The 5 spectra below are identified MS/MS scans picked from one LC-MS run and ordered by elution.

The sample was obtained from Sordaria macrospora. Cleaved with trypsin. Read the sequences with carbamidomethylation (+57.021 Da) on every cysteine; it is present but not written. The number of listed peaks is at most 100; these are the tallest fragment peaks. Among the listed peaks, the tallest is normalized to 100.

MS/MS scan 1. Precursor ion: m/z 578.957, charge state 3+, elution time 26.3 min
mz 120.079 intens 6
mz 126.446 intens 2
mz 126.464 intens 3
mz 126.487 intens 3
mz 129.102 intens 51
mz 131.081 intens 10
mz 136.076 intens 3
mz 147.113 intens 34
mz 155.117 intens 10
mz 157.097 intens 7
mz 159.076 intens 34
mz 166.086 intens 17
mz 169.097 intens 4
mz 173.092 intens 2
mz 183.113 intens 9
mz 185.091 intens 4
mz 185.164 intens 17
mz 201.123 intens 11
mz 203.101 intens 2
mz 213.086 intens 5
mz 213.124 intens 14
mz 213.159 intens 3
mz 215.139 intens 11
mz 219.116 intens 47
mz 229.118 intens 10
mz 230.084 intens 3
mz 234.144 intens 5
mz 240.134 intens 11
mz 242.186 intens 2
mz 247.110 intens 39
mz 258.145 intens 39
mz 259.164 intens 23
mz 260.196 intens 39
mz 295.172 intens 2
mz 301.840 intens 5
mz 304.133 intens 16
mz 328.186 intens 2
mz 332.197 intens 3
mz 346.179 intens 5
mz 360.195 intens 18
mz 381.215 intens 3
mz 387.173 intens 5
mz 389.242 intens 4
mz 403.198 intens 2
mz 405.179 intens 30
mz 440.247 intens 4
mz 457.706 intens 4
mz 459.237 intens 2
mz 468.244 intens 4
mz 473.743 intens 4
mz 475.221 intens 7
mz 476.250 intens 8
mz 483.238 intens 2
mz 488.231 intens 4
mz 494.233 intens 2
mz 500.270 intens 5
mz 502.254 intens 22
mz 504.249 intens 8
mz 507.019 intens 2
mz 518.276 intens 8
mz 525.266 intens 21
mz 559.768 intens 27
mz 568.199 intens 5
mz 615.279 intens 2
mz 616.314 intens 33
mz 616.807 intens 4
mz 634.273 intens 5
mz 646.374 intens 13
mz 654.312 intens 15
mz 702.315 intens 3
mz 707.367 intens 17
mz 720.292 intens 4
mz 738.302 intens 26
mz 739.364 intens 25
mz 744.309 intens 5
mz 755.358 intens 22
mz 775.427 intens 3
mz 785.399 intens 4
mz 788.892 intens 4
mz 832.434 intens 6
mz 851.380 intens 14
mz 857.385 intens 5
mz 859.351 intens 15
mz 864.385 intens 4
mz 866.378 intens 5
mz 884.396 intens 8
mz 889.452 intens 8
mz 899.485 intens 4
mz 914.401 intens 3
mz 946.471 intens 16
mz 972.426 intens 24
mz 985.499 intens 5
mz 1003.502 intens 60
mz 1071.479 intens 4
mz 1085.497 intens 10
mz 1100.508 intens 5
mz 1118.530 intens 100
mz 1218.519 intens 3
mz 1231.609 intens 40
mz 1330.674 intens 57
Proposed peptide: TGVM(+15.99)VIDGGGGEKEELK (confidence 99%)
Share of listed intensity explained: 72%
Backbone bonds with an ion: 15 of 16
Taxon: Sordaria macrospora
Peak labels:
m/z 147.113: y1+
m/z 260.196: y2+
m/z 389.242: y3+
m/z 518.276: y4+
m/z 646.374: y5+
m/z 775.427: y6+
m/z 832.434: y7+
m/z 889.452: y8+
m/z 946.471: y9+
m/z 473.743: y9++
m/z 1003.502: y10+
m/z 502.254: y10++
m/z 1118.530: y11+
m/z 559.768: y11++
m/z 1231.609: y12+
m/z 616.314: y12++
m/z 1330.674: y13+
m/z 739.364: y14++
m/z 788.892: y15++
m/z 159.076: b2+
m/z 258.145: b3+
m/z 405.179: b4+
m/z 504.249: b5+
m/z 129.102: y1-H2O+
m/z 242.186: y2-H2O+
m/z 500.270: y4-H2O+
m/z 985.499: y10-H2O+
m/z 1100.508: y11-H2O+
m/z 707.367: y14-CH4SO++
m/z 240.134: b3-H2O+
m/z 387.173: b4-H2O+
m/z 440.247: b5-CH4SO+
m/z 1071.479: b12-H2O+
m/z 131.081: a2+
m/z 476.250: a5+
m/z 157.097: internal GV
m/z 185.164: internal VI-CO
m/z 201.123: internal ID-CO
m/z 213.159: internal VI
m/z 219.116: internal VM(+15.99)-CO
m/z 229.118: internal ID
m/z 247.110: internal VM(+15.99)
m/z 304.133: internal GVM(+15.99)
m/z 328.186: internal VID
m/z 346.179: internal VM(+15.99)V
m/z 360.195: internal M(+15.99)VI
m/z 403.198: internal GVM(+15.99)V
m/z 475.221: internal M(+15.99)VID
Probably mixed in: LGHGEEDLETEGSFSK (3+), giving y2+ 234.144, y3+ 381.215, y4+ 468.244, b5+ 494.233, y5+ 525.266, b7+ 738.302, y7+ 755.358, y8+ 884.396

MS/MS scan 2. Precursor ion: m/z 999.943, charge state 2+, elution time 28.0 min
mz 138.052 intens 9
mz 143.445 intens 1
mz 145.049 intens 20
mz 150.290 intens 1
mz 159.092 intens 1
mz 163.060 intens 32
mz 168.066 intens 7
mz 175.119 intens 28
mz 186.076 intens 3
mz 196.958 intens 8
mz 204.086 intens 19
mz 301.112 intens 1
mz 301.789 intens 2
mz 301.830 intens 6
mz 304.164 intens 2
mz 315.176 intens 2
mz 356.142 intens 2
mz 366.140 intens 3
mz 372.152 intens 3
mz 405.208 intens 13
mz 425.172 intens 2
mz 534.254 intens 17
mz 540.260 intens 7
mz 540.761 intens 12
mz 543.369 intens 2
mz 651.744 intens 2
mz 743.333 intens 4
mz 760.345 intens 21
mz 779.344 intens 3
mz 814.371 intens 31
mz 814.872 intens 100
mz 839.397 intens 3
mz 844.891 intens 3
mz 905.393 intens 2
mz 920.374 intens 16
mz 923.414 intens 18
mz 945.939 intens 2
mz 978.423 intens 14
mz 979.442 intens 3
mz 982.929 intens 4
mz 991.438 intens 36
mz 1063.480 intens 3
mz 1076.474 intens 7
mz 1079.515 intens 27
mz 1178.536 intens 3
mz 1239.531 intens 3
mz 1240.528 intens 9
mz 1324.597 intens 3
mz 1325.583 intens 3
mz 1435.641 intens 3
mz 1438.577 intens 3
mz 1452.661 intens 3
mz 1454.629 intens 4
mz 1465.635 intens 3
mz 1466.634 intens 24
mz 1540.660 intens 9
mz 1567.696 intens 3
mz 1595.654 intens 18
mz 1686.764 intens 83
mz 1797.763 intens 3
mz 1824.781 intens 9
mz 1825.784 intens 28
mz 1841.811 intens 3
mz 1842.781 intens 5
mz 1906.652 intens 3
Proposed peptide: AGAGDASQFDRYPEETER (confidence 90%)
Share of listed intensity explained: 34%
Backbone bonds with an ion: 8 of 17
Taxon: Sordaria macrospora
Peak labels:
m/z 175.119: y1+
m/z 304.164: y2+
m/z 405.208: y3+
m/z 534.254: y4+
m/z 760.345: y6+
m/z 923.414: y7+
m/z 1079.515: y8+
m/z 814.371: y13++
m/z 372.152: b5+
m/z 920.374: b10+
m/z 1076.474: b11+
m/z 1239.531: b12+
m/z 1465.635: b14+
m/z 1824.781: b17+
m/z 743.333: y6-NH3+
m/z 905.393: y7-H2O+
m/z 1324.597: y10-NH3+
m/z 1452.661: y11-NH3+
m/z 425.172: b6-H2O+
m/z 991.438: precursor-NH3++
m/z 301.112: internal GAGD

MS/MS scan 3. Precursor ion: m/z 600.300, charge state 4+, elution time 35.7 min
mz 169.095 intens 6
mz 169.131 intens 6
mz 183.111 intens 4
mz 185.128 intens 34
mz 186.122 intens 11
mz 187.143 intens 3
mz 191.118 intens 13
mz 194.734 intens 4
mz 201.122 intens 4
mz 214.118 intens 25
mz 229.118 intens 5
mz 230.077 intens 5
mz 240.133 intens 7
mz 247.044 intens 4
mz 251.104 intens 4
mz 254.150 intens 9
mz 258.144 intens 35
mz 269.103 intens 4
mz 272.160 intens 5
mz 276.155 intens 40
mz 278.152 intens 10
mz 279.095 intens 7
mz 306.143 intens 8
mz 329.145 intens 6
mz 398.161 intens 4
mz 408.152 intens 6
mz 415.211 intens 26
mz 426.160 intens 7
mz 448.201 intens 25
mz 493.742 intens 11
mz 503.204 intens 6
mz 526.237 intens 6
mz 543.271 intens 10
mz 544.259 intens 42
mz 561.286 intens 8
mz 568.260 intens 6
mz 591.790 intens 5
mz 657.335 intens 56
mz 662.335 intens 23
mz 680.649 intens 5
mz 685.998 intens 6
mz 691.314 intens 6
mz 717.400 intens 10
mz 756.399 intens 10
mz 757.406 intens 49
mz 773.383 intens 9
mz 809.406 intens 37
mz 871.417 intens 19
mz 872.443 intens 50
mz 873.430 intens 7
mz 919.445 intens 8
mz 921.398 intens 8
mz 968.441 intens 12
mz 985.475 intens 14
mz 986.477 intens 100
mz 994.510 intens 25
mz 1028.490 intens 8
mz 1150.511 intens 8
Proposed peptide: ALSAFADKNQETQGKFTIGDEK (confidence 90%)
Share of listed intensity explained: 36%
Backbone bonds with an ion: 9 of 21
Taxon: Sordaria macrospora
Peak labels:
m/z 276.155: y2+
m/z 448.201: y4+
m/z 561.286: y5+
m/z 662.335: y6+
m/z 809.406: y7+
m/z 994.510: y9+
m/z 1028.490: y18++
m/z 685.998: y18+++
m/z 185.128: b2+
m/z 272.160: b3+
m/z 919.445: b17++
m/z 258.144: y2-H2O+
m/z 543.271: y5-H2O+
m/z 544.259: y5-NH3+
m/z 254.150: b3-H2O+
m/z 306.143: internal SAF
Probably mixed in: GGVNDVLEHMK (2+), giving b3+ 214.118, y2+ 278.152, y3+ 415.211, y5+ 657.335, y8+ 985.475

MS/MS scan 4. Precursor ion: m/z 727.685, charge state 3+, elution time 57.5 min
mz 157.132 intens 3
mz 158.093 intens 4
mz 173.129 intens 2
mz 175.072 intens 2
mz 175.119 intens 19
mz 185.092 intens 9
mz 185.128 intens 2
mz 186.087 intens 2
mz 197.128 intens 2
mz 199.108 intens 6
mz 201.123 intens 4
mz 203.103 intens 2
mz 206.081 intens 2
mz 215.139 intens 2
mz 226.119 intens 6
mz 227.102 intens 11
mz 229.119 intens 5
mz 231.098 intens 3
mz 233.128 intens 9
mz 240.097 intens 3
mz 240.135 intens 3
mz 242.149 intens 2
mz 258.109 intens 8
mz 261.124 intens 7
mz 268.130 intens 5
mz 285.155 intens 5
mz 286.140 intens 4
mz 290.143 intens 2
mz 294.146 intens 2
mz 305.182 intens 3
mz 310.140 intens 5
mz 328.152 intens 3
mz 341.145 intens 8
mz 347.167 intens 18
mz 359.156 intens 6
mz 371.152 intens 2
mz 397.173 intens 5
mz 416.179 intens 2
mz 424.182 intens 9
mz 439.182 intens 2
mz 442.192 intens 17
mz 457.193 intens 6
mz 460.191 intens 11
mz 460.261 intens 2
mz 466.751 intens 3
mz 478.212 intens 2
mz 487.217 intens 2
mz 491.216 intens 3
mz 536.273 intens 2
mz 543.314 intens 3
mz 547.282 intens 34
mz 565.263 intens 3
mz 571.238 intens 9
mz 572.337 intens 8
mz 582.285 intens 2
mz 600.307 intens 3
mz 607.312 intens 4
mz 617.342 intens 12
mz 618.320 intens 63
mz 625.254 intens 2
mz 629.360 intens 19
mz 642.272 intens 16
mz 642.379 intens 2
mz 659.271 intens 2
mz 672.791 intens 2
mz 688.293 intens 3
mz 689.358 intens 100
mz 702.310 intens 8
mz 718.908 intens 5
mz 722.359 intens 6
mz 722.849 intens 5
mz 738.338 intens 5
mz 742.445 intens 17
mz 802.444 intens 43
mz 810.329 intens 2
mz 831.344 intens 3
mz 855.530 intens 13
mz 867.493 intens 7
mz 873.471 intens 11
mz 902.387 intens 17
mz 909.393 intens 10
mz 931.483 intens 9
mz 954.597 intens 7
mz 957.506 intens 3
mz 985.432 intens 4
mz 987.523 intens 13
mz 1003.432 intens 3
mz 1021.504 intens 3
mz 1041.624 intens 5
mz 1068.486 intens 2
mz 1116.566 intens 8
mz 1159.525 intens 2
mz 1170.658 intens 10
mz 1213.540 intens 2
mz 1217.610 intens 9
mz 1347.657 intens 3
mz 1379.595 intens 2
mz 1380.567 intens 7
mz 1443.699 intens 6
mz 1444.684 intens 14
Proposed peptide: SSTTTPYPETENALAASLGDR (confidence 99%)
Share of listed intensity explained: 59%
Backbone bonds with an ion: 14 of 20
Taxon: Sordaria macrospora
Peak labels:
m/z 175.119: y1+
m/z 290.143: y2+
m/z 347.167: y3+
m/z 547.282: y5+
m/z 618.320: y6+
m/z 689.358: y7+
m/z 802.444: y8+
m/z 873.471: y9+
m/z 987.523: y10+
m/z 1116.566: y11+
m/z 1217.610: y12+
m/z 1443.699: y14+
m/z 722.359: y14++
m/z 175.072: b2+
m/z 478.212: b5+
m/z 738.338: b7+
m/z 1379.595: b13+
m/z 158.093: y1-NH3+
m/z 600.307: y6-H2O+
m/z 258.109: b3-H2O+
m/z 359.156: b4-H2O+
m/z 157.132: internal AL-CO
m/z 173.129: internal SL-CO
m/z 185.092: internal TT-H2O
m/z 185.128: internal AL
m/z 199.108: internal TP
m/z 201.123: internal SL
m/z 203.103: internal TT
m/z 227.102: internal PE
m/z 231.098: internal ET
m/z 233.128: internal PY-CO
m/z 261.124: internal PY
m/z 286.140: internal LGD
m/z 310.140: internal PET-H2O
m/z 328.152: internal PET
m/z 416.179: internal TENA
m/z 457.193: internal PETE
m/z 487.217: internal PYPE
m/z 491.216: internal YPET
m/z 571.238: internal PETEN
m/z 642.272: internal PETENA
Probably mixed in: QGVESVILGPGISAK (2+), giving b2+ 186.087, b3+ 285.155, y3+ 305.182, y6+ 572.337, y7+ 629.360, y8+ 742.445, y9+ 855.530, y10+ 954.597, y11+ 1041.624

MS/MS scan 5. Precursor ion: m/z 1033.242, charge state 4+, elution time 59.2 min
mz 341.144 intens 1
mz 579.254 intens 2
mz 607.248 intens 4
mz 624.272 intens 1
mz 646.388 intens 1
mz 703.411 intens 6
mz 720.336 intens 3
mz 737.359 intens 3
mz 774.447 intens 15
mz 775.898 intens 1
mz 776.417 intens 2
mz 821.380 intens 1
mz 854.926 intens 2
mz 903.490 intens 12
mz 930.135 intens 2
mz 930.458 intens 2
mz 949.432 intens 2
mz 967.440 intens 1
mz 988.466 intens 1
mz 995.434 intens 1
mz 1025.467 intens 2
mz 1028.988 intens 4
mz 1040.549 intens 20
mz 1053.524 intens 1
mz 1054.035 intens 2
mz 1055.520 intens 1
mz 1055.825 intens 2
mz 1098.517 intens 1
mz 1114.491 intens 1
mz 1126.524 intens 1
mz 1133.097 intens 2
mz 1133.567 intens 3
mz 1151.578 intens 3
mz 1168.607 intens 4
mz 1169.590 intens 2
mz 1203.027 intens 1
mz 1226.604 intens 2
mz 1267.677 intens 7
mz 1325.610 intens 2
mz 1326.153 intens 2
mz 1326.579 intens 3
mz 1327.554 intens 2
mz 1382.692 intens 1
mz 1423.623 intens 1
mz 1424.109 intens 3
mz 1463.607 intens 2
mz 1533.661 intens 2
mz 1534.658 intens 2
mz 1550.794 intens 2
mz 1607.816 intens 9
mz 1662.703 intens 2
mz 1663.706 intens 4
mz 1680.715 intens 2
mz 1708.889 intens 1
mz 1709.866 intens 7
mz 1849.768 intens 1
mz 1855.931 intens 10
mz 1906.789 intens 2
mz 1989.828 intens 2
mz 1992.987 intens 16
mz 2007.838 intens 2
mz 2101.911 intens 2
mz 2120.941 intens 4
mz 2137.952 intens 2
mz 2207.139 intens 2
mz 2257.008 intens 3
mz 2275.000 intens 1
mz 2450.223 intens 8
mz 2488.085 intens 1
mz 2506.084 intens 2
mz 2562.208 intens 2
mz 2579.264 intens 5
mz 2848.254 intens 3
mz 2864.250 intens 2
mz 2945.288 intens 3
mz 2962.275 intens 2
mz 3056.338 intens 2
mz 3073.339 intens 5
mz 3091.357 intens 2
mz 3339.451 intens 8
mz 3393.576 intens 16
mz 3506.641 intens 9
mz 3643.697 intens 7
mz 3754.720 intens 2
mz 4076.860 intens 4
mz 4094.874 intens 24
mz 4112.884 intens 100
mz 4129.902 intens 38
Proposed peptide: QTEQHLTEFNDHAEWGTLHFTGPADVQHEAGTSGLLR (confidence 99%)
Share of listed intensity explained: 49%
Backbone bonds with an ion: 20 of 36
Taxon: Sordaria macrospora
Peak labels:
m/z 646.388: y6+
m/z 703.411: y7+
m/z 774.447: y8+
m/z 903.490: y9+
m/z 1040.549: y10+
m/z 1168.607: y11+
m/z 1267.677: y12+
m/z 1382.692: y13+
m/z 1550.794: y15+
m/z 775.898: y15++
m/z 1607.816: y16+
m/z 854.926: y17++
m/z 1855.931: y18+
m/z 1992.987: y19+
m/z 2207.139: y21+
m/z 2450.223: y23+
m/z 2579.264: y24+
m/z 3393.576: y31+
m/z 3506.641: y32+
m/z 3643.697: y33+
m/z 624.272: b5+
m/z 737.359: b6+
m/z 967.440: b8+
m/z 1680.715: b14+
m/z 2137.952: b18+
m/z 2275.000: b19+
m/z 1151.578: y11-NH3+
m/z 2562.208: y24-NH3+
m/z 3754.720: y34-NH3+
m/z 341.144: b3-H2O+
m/z 607.248: b5-NH3+
m/z 720.336: b6-NH3+
m/z 821.380: b7-NH3+
m/z 949.432: b8-H2O+
m/z 1463.607: b12-NH3+
m/z 1533.661: b13-H2O+
m/z 1534.658: b13-NH3+
m/z 1662.703: b14-H2O+
m/z 1663.706: b14-NH3+
m/z 1849.768: b15-NH3+
m/z 1906.789: b16-NH3+
m/z 2007.838: b17-NH3+
m/z 2120.941: b18-NH3+
m/z 2257.008: b19-H2O+
m/z 1203.027: b20-NH3++
m/z 2506.084: b21-NH3+
m/z 1423.623: b25-NH3++
m/z 2945.288: b26-NH3+
m/z 3073.339: b27-NH3+
m/z 3339.451: b29-NH3+
m/z 1028.988: precursor-NH3++++